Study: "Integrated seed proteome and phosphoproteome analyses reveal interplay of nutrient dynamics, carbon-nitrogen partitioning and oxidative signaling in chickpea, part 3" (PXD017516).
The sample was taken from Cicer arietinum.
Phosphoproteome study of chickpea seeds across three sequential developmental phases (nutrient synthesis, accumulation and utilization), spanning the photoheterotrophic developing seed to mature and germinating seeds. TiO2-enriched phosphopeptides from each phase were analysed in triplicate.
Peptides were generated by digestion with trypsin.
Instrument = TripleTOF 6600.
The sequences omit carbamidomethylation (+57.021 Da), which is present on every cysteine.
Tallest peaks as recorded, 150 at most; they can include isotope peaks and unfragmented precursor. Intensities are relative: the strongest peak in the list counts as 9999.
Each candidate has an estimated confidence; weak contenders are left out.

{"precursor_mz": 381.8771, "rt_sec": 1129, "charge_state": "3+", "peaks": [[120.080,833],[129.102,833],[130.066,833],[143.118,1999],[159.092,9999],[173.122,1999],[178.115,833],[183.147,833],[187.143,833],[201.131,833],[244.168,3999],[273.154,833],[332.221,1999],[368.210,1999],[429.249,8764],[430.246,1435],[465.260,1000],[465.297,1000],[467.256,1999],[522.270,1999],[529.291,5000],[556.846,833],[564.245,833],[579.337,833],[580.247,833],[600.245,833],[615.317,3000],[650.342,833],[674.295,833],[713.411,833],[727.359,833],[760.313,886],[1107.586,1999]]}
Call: KAISEWGQPK
ID confidence: 90%
Calculated mass: 1142.6084 Da; Precursor error: +0.9 ppm; Intensity explained: 50%; Bonds covered: 3 of 9; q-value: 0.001; Protein's organism: Cicer arietinum; Measured neutral mass: 1142.609 Da; Order not fixed by the main ion series: K1-E5, G7-Q8, P9-K10
Marked peaks: 159.092 immonium W, 429.249 y4, 529.291 b5, 244.168 y2, 615.317 y5, 129.102 y1-H2O